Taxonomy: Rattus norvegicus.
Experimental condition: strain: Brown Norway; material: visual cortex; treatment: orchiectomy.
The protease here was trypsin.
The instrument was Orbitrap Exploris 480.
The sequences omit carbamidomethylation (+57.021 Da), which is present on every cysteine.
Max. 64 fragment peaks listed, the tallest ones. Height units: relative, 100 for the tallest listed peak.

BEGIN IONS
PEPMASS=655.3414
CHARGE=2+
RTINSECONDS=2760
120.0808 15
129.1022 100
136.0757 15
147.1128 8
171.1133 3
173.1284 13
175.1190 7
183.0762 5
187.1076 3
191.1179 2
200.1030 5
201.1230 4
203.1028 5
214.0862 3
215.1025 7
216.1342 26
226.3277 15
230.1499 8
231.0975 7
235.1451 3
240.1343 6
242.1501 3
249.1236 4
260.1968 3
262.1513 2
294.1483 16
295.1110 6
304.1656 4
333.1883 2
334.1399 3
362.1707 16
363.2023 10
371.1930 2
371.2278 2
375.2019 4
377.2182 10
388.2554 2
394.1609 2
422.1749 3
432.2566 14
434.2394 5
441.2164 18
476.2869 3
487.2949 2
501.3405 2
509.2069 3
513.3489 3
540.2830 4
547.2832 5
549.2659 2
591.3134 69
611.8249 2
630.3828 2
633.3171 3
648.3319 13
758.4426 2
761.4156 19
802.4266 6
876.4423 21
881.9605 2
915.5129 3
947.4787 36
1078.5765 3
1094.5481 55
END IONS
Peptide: SKFADLTDVASR
Posterior probability: 0.99
Molecular formula: C56H92N16O20; Calculated monoisotopic mass: 1308.6674 Da; Precursor error: +0.7 ppm; Matched intensity: 36%; Bonds covered: 11 of 11; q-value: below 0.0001; Precursor neutral mass: 1308.668 Da; Residues the ladder does not order: none
Ion assignments: 175.1190 (y1) | 262.1513 (y2) | 333.1883 (y3) | 432.2566 (y4) | 547.2832 (y5) | 648.3319 (y6) | 761.4156 (y7) | 876.4423 (y8) | 947.4787 (y9) | 1094.5481 (y10) | 611.8249 (y11 2+) | 216.1342 (b2) | 363.2023 (b3) | 434.2394 (b4) | 549.2659 (b5) | 334.1399 (FAD internal) | 120.0808 (immonium F)
Probable second peptide in the scan: AQKDEEKMEIQEIQLK [z=3] - 147.1128 (y1) | 200.1030 (b2) | 260.1968 (y2) | 388.2554 (y3) | 501.3405 (y4) | 630.3828 (y5) | 758.4426 (y6)